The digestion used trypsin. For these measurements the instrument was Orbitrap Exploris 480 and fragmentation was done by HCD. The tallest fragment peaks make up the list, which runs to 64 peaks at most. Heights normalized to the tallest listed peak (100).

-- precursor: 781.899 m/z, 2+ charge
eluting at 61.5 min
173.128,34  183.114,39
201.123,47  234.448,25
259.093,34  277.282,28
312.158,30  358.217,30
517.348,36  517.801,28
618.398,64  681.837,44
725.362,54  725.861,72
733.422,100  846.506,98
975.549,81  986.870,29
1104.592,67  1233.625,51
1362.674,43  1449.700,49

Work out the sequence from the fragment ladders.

The precursor is at m/z 781.899, its charge is 2+, and its neutral mass is 1561.783 Da.

y ladder, read from the C-terminal end, beginning with water plus a proton (19.018):
y(n) 517.348: +498.330 = a stretch of undetermined residues
y(n) 618.398: +101.050 = T
y(n) 733.422: +115.024 = D
y(n) 846.506: +113.084 = L/I
y(n) 975.549: +129.043 = E
y(n) 1104.592: +129.043 = E
y(n) 1233.625: +129.033 = E
y(n) 1362.674: +129.049 = E
y(n) 1449.700: +87.026 = S
Delta (MH+ - last y): 113.09 = L/I

Reading, N- to C-terminus: LSEEEELDT<498.330> (unresolved stretches are given as masses). L stands for leucine or isoleucine, which have the same mass.

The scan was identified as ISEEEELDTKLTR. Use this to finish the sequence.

498.330: KLTR, 498.328 by calculation
The peptide's calculated mass is 1561.784 Da.

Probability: 99%
Identified fragments: 173.128 = a2 | 183.114 = b2-H2O | 201.123 = b2 | 259.093 = int(EE) | 312.158 = b3-H2O | 517.348 = y4 | 618.398 = y5 | 681.837 = y11++ | 725.362 = y12++ | 725.861 = y12++ isotope | 733.422 = y6 | 846.506 = y7 | 975.549 = y8 | 1104.592 = y9 | 1233.625 = y10 | 1362.674 = y11 | 1449.700 = y12